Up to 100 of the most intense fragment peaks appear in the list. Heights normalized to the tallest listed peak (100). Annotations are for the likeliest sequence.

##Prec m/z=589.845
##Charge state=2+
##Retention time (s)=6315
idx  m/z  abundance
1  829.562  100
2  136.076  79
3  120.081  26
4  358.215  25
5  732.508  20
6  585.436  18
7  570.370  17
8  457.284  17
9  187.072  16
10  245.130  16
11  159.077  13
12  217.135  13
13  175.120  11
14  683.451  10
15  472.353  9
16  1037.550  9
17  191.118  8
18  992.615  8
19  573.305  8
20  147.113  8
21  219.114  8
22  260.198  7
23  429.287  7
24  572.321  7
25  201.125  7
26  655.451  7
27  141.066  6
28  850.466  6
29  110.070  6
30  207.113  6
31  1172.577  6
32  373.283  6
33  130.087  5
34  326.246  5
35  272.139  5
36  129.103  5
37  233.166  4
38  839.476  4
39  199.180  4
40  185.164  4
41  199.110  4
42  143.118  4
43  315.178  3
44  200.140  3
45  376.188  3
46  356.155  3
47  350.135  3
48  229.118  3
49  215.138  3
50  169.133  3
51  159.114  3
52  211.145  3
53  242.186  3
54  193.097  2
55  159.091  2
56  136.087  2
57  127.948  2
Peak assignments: [(147.113, "y1"), (260.198, "y2"), (373.283, "y3"), (472.353, "y4"), (585.436, "y5"), (732.508, "y6"), (829.562, "y7"), (992.615, "y8"), (187.072, "b2"), (350.135, "b3"), (129.103, "y1-H2O"), (130.087, "y1-NH3"), (242.186, "y2-H2O"), (159.077, "a2"), (217.135, "int. PF-CO"), (245.130, "int. PF"), (326.246, "int. LVL"), (358.215, "int. PFL"), (457.284, "int. PFLV"), (570.370, "int. PFLVL"), (683.451, "int. PFLVLL"), (120.081, "F immonium"), (136.076, "Y immonium")]
Possible identities:
- GEYPFLVLLK | 0.99
Modified residues: none
Molecular formula: C59H91N11O14
Monoisotopic mass: 1177.6747 Da
Backbone bonds with an ion: 8 of 9
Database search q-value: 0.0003
Precursor neutral mass: 1177.675 Da
Stretches of unproven order: G1-E2

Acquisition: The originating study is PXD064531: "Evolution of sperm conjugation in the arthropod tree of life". Recorded for this sample: organism: Cuerna striata; material: spermatostyles (pooled from several males); extract: SDS-PAGE gel slice, in-gel tryptic digest; fraction: gel slice 3. For digestion, trypsin was used. Analysis was carried out on Orbitrap Fusion Lumos.